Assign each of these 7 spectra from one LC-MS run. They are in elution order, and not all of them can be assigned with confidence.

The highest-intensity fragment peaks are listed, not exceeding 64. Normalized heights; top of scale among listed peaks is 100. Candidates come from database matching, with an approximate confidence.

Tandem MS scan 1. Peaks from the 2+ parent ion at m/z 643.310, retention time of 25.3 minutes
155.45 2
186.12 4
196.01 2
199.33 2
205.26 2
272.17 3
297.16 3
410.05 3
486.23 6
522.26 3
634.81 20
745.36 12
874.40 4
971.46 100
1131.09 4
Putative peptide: EGKPEGQENAAR (prob. 0.90)
Formula: C51H84N18O21; Explained intensity: 88%; Stretches of unproven order: E1-K3, G6-R12
Annotated peaks: y_7 745.36; y_8 874.40; y_9 971.46; y_9++ 486.23; b_3-H2O 297.16; precursor-NH3++ 634.81; int(GK) 186.12

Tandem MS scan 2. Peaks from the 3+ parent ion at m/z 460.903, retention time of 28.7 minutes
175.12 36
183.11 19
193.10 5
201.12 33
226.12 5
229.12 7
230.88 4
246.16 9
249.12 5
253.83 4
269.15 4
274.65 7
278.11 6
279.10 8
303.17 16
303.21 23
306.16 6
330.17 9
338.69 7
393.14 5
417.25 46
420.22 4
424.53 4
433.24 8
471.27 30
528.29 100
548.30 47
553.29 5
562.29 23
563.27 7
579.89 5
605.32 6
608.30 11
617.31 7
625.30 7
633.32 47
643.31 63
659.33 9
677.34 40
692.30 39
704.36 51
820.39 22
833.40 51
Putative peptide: none found

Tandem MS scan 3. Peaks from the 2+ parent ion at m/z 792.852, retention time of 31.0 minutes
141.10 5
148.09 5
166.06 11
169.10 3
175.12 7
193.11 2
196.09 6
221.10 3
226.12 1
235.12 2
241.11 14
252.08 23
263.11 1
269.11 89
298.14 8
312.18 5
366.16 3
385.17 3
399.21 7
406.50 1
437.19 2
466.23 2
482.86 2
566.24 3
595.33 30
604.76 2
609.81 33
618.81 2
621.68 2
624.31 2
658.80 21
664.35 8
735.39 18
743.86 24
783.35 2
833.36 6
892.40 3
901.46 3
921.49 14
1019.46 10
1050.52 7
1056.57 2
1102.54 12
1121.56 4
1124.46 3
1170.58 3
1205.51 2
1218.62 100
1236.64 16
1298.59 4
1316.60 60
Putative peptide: unassigned

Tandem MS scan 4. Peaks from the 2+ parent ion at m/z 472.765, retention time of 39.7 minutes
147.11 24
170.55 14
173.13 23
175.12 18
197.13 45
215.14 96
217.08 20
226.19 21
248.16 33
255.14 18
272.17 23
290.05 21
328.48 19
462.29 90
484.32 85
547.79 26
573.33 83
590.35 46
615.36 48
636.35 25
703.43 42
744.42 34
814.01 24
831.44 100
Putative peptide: LSEMLVPR (prob. 0.95)
Formula: C41H73N11O12S; Explained intensity: 36%; Stretches of unproven order: L5-V6
Annotated peaks: y_1 175.12; y_2 272.17; y_4 484.32; y_5 615.36; y_6 744.42; y_7 831.44; y_2-NH3 255.14; a_2 173.13

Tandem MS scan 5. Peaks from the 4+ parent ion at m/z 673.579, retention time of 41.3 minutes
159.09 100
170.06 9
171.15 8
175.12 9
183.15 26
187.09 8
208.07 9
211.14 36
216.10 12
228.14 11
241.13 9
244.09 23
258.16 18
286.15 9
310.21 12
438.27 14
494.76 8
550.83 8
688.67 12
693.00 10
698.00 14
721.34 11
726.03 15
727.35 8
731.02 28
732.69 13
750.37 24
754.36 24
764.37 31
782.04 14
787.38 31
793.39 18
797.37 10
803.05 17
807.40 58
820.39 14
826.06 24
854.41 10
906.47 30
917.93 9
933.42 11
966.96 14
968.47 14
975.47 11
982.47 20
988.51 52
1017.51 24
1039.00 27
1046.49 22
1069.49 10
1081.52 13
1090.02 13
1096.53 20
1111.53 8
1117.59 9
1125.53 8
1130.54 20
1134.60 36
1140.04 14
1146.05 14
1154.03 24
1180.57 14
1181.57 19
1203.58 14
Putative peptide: unknown

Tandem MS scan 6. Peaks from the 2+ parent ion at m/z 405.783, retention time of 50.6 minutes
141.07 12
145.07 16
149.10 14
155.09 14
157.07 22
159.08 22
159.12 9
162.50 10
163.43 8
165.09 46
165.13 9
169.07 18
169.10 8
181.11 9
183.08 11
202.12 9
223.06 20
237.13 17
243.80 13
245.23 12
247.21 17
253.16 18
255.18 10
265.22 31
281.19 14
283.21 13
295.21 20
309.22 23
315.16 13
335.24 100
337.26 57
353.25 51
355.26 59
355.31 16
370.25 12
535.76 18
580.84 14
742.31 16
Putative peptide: no reliable match

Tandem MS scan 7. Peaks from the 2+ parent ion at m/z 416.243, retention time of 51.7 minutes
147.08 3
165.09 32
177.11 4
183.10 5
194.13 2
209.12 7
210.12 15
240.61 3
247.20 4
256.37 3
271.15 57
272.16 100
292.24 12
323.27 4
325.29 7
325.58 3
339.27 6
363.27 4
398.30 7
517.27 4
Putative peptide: unassigned

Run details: The sample analysed here came from Arabidopsis thaliana. Digestion of the proteins employed trypsin.